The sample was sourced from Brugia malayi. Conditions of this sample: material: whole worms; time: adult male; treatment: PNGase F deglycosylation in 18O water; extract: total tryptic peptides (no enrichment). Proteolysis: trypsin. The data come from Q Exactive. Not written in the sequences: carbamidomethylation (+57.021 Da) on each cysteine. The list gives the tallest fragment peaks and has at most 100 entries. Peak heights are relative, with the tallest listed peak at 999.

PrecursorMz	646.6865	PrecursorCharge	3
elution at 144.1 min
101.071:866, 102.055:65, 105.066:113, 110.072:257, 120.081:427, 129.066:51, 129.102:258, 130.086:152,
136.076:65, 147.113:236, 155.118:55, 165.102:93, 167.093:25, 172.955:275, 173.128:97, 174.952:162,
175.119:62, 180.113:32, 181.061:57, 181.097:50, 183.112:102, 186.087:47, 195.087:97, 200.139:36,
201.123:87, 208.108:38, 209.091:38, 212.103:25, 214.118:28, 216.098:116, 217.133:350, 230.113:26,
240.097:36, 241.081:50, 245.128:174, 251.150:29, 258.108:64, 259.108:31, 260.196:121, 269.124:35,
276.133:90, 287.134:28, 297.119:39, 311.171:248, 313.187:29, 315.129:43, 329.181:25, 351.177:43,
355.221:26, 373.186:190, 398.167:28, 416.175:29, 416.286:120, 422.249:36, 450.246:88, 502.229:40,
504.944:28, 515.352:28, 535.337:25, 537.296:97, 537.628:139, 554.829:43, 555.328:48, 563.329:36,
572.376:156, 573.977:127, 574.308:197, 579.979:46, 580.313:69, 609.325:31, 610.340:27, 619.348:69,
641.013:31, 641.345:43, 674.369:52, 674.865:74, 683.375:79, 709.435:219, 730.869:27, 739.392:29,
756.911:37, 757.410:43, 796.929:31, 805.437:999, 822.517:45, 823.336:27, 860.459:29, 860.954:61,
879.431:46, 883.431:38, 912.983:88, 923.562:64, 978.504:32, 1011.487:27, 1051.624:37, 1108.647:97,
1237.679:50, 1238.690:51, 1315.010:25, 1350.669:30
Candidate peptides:
#1 ISQPFQEGQTIHGVGVIK [almost certain]
Molecular formula: C87H140N24O26
Mass error: +0.3 ppm
Share of listed intensity explained: 78%
Cleavages seen: 16 of 17
Protein match: Galectin (Bma-lec-5, A0A1I9G236)
Taxon: Brugia malayi
Order not shown by the fragments: G15-V16
Peak assignments:
101.071 imm Q
102.055 imm E
110.072 imm H
120.081 imm F
129.102 y1-H2O
130.086 y1-NH3
147.113 y1
167.093 int. HG-CO
173.128 a2
183.112 b2-H2O
186.087 int. GQ
195.087 int. HG
201.123 b2
212.103 int. QT-H2O
214.118 int. GVG
216.098 int. SQ
217.133 int. PF-CO
230.113 int. QT
240.097 int. QE-H2O
245.128 int. PF
251.150 int. IH
258.108 int. QE
260.196 y2
269.124 int. GQT-H2O
276.133 int. FQ
287.134 int. GQT
297.119 int. QEG-H2O
311.171 b3-H2O
313.187 int. GVGV
315.129 int. QEG
329.181 b3
351.177 int. HGVG
355.221 y7 2+
373.186 int. QPF
416.175 int. EGQT
416.286 y4
502.229 int. PFQE
515.352 y5
537.296 y15 3+
537.628 y15 3+ M+1
554.829 y11 2+
555.328 y11 2+ M+1
572.376 y6
579.979 y16 3+
580.313 y16 3+ M+1
610.340 y12-H2O 2+
619.348 y12 2+
641.013 precursor-NH3 3+
641.345 precursor-NH3 3+ M+1
674.369 y13-H2O 2+
674.865 y13-NH3 2+
683.375 y13 2+
709.435 y7
756.911 y14 2+
757.410 y14 2+ M+1
796.929 y15-NH3 2+
805.437 y15 2+
822.517 y8
860.459 y16-H2O 2+
860.954 y16-NH3 2+
912.983 y17 2+
923.562 y9
1051.624 y10
1108.647 y11
1237.679 y12
1238.690 y12 M+1